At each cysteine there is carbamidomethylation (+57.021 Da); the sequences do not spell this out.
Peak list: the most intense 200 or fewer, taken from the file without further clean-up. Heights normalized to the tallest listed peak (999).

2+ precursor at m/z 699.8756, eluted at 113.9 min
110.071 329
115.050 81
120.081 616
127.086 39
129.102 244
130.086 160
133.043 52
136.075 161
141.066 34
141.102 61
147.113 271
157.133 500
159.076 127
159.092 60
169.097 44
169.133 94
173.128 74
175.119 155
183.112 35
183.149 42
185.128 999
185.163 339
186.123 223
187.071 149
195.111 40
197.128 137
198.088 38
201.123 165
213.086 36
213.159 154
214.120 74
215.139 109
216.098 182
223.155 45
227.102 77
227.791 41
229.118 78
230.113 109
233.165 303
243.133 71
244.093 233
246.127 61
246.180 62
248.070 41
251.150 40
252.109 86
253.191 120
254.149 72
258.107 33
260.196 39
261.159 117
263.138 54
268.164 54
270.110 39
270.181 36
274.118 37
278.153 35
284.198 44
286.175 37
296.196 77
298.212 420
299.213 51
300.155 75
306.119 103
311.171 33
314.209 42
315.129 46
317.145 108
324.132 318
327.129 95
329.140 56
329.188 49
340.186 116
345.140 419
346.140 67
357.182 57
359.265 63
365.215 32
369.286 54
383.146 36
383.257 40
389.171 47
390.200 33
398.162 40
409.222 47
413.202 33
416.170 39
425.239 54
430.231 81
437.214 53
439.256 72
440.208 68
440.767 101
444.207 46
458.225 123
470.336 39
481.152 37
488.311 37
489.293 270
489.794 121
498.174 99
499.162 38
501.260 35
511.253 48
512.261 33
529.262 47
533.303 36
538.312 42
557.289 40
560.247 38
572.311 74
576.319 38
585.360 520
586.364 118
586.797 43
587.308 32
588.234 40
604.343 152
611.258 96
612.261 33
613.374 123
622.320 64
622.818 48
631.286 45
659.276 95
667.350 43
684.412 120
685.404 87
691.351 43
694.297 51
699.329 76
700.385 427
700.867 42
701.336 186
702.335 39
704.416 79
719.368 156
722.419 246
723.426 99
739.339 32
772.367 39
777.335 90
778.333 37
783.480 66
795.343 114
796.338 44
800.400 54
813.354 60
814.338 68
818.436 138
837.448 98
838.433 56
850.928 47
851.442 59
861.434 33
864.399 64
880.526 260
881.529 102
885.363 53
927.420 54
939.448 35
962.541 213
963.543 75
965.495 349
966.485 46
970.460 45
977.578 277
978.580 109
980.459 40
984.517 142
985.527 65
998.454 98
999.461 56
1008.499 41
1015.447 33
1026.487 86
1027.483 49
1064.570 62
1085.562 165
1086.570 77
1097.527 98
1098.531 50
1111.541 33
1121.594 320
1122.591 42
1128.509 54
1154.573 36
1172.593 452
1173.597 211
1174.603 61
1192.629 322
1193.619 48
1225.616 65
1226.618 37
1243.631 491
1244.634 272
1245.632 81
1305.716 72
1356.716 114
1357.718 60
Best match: EGHLPVVEFLMK
Est. probability: 0.90
Modifications: none
Molecular formula: C65H103N15O17S
Matched intensity: 15%
Backbone bonds with an ion: 8 of 11
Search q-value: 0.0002
Organism: Mus musculus
Observed mass: 1397.737 Da
Order taken from the database: E1-G2, P5-V7
Annotation:
110.071 imm H
120.081 imm F
129.102 y1-H2O
130.086 y1-NH3
147.113 y1
159.076 a2
187.071 b2
278.153 y2
306.119 b3-H2O
324.132 b3
409.222 a4
437.214 b4
538.312 y4
667.350 y5
691.351 prec-NH3^2
861.434 b8
962.541 y8
963.543 y8+i
1008.499 b9
1121.594 b10
1122.591 b10+i

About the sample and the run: The material is from Mus musculus. The protein sample was treated with trypsin for digestion. MS2 spectra: HCD, acquired on Orbitrap Exploris 480.